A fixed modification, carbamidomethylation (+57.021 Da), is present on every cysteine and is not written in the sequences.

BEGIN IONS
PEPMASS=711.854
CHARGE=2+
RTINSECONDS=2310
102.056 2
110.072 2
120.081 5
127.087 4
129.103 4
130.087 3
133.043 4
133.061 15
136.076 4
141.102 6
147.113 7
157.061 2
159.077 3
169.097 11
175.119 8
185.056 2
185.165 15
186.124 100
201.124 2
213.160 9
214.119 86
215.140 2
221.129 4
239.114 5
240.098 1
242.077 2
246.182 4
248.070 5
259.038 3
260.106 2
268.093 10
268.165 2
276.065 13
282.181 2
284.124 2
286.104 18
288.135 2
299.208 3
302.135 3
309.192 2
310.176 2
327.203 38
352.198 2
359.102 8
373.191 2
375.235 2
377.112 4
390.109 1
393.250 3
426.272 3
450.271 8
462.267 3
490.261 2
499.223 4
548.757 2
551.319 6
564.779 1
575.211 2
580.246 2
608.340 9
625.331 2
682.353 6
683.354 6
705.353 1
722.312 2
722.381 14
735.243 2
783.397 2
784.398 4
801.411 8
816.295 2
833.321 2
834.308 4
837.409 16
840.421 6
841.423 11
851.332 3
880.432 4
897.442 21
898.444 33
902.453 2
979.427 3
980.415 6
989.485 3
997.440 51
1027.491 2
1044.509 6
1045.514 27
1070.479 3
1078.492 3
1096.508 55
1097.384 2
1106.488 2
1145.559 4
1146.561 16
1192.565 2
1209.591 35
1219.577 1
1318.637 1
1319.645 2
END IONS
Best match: NVIVCDNGTGFVK, 99%
Calculated monoisotopic mass: 1421.6973 Da
Explained intensity: 62%
Bonds covered: 11 of 12
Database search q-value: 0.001
Fragment assignments: 120.081: imm F | 129.103: y1-H2O | 130.087: y1-NH3 | 133.043: imm C(cam) | 147.113: y1 | 159.077: internal GT | 185.165: internal VI-CO | 186.124: a2 | 213.160: internal VI | 214.119: b2 | 246.182: y2 | 248.070: internal CD-CO | 260.106: internal VC | 276.065: internal CD | 299.208: a3 | 309.192: b3-H2O | 310.176: b3-NH3 | 327.203: b3 | 373.191: internal IVC | 390.109: internal CDN | 393.250: y3 | 426.272: b4 | 450.271: y4 | 499.223: y9^2 | 548.757: y10^2 | 551.319: y5 | 608.340: y6 | 705.353: y7-NH3 | 722.381: y7 | 837.409: y8 | 979.427: y9-H2O | 980.415: y9-NH3 | 997.440: y9 | 1078.492: y10-H2O | 1096.508: y10 | 1192.565: y11-NH3 | 1209.591: y11

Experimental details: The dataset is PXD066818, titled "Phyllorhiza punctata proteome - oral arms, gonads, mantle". The sample: organism: Phyllorhiza punctata; material: oral arms; setting: aquarium-maintained adults. The protein sample was treated with trypsin for digestion. MS/MS acquired on Q Exactive HF.